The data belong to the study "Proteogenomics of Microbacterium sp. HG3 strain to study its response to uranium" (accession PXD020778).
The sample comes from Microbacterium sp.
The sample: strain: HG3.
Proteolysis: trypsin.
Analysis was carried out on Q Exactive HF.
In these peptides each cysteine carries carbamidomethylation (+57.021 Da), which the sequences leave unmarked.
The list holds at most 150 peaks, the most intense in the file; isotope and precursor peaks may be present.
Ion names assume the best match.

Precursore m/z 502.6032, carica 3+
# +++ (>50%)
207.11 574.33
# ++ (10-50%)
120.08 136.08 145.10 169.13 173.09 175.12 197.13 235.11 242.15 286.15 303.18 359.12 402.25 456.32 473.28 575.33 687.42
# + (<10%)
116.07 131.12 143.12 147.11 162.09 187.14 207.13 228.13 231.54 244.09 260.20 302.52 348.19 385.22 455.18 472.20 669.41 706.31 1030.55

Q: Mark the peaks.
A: 175.12 y(1) +R, 303.18 y(2) +Q, 402.25 y(3) +V, 473.28 y(4) +A, 574.33 y(5) +T, 687.42 y(6) +L, 1030.55 y(9) +DDI, 235.11 b(2) +SF, 348.19 b(3) +L, 706.31 b(6) +QDD, 286.15 y(2)-NH3, 385.22 y(3)-NH3, 669.41 y(6)-H2O, 207.11 a(2), 145.10 int(TA-CO), 173.09 int(TA), 228.13 int(VQ), 242.15 int(LQ), 244.09 int(QD), 359.12 int(QDD), 472.20 int(LQDD), 120.08 imm. F, 575.33 y(5) 13C

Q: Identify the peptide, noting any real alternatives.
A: SFLQDDILTAVQR
Posterior probability: 99%

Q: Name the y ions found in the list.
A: y1, y2, y3, y4, y5, y6 and y9.

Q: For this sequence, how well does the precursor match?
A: Computed m/z 502.6035, giving -0.5 ppm error.

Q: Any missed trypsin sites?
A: It has none.

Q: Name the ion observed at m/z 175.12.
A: Identity of m/z 175.12: y(1) - the last residue (R), charge 1+.